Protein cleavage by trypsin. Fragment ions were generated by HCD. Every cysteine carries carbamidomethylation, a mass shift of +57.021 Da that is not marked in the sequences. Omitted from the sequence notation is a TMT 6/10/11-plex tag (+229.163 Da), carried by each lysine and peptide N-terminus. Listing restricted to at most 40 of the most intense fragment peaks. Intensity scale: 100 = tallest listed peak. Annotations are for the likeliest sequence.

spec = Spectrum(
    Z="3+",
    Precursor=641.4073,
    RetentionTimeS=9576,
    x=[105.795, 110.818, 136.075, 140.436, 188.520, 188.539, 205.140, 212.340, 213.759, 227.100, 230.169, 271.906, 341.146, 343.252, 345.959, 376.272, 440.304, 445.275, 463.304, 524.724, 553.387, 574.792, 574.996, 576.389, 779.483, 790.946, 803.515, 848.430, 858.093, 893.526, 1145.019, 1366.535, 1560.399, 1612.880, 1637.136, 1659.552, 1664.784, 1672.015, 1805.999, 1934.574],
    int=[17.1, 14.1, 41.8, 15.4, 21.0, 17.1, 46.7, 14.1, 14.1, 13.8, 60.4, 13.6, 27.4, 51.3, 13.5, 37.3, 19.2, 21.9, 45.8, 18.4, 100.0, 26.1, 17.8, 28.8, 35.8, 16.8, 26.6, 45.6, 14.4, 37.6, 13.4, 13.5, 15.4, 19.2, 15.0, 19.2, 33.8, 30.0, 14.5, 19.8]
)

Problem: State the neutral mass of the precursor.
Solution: The value is 1921.200 Da, the product of (m/z − 1.00728) and 3.

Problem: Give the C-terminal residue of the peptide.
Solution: That is lysine (K).

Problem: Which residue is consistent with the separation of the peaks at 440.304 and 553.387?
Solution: The gap equals 113.083 and corresponds to leucine or isoleucine (L/I), which has a residue mass of 113.084.

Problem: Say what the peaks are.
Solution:
- 376.272: y1+ +K
- 463.304: y2+ +S
- 576.389: y3+ +L
- 803.515: y6+ +GGL
- 343.252: b1+ +L
- 440.304: b2+ +P
- 553.387: b3+ +L
- 779.483: b5+ +PE
- 893.526: b6+ +N
- 341.146: internal-PEN
- 230.169: intact tag

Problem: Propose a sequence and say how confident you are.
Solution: LPLPENLLGGLLSK
Estimated confidence: 0.99
Competing matches: nothing close